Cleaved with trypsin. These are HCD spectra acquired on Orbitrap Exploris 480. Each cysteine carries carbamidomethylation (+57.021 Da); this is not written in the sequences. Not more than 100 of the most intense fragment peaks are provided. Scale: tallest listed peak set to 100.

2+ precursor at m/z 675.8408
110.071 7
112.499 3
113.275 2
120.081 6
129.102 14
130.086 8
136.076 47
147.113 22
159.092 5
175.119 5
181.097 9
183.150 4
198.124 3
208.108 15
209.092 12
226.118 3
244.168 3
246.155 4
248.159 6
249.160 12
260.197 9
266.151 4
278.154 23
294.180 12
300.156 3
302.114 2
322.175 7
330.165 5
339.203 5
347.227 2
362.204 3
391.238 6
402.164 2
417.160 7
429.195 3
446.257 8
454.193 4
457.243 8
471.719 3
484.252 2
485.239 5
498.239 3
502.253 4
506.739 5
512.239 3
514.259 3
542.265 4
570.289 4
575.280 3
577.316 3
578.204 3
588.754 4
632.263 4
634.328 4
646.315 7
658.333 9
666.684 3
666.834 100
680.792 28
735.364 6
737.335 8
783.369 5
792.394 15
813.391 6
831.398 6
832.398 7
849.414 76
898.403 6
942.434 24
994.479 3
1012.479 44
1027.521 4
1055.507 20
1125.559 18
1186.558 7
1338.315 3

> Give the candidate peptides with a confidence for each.
QPIYGGTNEIMK - almost certain, 99%

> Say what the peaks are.
mz,ion
147.113,y1
278.154,y2
391.238,y3
634.328,y5
735.364,y6
792.394,y7
849.414,y8
1012.479,y9
506.739,y9^2+
1125.559,y10
226.118,b2
339.203,b3
831.398,b8
129.102,y1-18
130.086,y1-17
208.108,b2-18
209.092,b2-17
322.175,b3-17
484.252,b4-18
485.239,b4-17
542.265,b5-17
813.391,b8-18
942.434,b9-18
1055.507,b10-18
1186.558,b11-18
198.124,a2
666.834,p-18^2+
402.164,int. GTNE
136.076,Y immonium
832.398,b8 iso1

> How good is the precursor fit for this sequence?
Calculated m/z: 675.8397; error: +1.6 ppm.